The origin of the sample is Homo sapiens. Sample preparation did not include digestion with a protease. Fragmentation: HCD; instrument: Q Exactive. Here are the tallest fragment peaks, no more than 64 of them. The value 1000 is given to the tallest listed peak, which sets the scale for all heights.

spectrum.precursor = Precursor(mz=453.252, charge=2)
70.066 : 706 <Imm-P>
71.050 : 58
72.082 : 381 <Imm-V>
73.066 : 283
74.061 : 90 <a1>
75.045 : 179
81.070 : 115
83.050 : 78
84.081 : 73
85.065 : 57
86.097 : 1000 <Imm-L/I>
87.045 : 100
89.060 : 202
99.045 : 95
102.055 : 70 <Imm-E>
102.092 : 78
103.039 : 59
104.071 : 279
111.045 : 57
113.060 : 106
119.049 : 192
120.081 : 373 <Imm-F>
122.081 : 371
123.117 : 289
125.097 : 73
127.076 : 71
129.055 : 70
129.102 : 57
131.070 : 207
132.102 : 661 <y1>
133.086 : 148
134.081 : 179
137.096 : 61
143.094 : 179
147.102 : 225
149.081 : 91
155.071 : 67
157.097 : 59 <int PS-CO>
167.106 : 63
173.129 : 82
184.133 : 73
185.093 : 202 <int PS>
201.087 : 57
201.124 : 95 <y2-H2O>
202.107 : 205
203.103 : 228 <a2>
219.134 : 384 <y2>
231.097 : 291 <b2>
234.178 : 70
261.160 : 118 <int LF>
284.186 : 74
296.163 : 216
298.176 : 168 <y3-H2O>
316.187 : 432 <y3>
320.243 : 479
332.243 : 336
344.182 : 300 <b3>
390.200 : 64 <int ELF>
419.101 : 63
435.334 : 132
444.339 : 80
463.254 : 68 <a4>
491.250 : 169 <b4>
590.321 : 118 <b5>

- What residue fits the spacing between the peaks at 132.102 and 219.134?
  A residue mass of 87.032, that of serine (S), matches the observed gap of 87.032.

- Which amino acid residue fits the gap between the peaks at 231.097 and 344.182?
  With a residue mass of 113.084, leucine or isoleucine (L/I) matches the gap of 113.085.

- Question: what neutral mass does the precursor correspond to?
  904.489 Da, from (m/z − 1.00728) × 2.

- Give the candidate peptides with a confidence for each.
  {"TELFVPSL": 0.98}

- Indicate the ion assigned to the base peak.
  Peak at m/z 86.097, assigned Imm-L/I: the immonium ion of leucine or isoleucine.

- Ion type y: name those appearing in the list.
  y1, y2 and y3.

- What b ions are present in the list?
  b2, b3, b4 and b5.